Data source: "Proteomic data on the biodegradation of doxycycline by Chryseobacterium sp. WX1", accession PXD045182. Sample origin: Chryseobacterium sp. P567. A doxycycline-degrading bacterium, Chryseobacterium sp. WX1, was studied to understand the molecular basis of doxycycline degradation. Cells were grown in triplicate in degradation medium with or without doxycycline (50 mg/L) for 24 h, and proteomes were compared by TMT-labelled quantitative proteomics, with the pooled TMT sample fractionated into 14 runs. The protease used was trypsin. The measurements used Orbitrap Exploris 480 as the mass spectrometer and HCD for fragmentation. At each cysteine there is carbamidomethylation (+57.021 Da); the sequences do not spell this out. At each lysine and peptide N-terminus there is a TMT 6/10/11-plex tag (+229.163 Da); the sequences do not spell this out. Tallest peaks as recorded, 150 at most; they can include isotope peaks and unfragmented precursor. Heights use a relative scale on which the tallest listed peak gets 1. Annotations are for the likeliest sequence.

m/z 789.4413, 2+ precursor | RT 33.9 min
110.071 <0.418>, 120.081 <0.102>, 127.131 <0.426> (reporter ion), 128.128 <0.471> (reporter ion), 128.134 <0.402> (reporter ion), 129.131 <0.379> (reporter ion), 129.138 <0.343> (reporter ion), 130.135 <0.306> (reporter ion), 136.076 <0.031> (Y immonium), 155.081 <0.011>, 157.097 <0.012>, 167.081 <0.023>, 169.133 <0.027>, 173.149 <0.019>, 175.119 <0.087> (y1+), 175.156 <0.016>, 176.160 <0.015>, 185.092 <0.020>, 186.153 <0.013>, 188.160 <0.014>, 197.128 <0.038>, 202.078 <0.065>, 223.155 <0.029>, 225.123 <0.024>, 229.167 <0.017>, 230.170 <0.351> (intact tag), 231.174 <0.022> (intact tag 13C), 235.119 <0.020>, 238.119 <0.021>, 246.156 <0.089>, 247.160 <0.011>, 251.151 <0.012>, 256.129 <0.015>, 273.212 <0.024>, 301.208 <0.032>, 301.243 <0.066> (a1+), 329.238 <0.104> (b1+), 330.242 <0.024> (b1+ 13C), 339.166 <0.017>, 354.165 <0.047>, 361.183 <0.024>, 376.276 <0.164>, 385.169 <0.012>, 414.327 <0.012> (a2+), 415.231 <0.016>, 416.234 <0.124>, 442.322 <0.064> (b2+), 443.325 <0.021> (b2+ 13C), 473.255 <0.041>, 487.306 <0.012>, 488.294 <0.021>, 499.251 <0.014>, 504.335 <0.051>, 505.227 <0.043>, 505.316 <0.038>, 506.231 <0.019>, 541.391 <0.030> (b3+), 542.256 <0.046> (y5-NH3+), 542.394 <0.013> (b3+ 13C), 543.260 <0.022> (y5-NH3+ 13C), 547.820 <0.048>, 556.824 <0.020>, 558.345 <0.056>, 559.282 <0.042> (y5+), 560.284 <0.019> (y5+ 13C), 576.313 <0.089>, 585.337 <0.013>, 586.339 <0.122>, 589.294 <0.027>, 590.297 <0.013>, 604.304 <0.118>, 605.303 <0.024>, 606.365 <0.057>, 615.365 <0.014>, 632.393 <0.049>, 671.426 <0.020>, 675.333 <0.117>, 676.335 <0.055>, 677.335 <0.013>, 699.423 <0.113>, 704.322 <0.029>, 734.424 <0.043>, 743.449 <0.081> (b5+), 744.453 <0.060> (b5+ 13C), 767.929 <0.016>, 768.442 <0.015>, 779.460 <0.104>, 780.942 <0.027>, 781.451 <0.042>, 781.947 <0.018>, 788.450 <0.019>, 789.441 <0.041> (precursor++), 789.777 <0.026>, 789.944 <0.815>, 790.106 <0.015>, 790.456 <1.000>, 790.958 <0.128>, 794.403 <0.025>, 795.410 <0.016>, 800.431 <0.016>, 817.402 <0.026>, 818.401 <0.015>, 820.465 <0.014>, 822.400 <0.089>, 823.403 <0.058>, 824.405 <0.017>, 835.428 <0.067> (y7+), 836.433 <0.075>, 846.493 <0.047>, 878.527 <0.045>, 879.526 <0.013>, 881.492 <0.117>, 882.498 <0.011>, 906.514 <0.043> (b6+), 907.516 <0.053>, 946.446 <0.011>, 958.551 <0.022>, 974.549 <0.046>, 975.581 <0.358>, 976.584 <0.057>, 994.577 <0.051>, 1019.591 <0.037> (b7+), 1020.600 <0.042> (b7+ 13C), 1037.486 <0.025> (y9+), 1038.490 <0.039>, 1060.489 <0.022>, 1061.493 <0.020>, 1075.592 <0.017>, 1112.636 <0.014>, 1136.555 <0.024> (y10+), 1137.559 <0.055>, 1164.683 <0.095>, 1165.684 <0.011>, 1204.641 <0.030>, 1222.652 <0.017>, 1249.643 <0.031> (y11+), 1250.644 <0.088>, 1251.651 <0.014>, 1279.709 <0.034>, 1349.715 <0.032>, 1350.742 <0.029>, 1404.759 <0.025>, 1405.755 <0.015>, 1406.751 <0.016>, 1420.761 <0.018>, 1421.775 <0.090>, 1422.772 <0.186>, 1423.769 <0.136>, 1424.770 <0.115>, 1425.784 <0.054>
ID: VIVSDYIPGTER (prob. 0.85); none of these (prob. 0.15)
Modifications: only the fixed ones
Chemical formula: C68[13C]4H117N16[15N]O22
Calculated mass: 1576.8664 Da
Share of listed intensity explained: 34%
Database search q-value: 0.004
Termini: one end was not made by the enzyme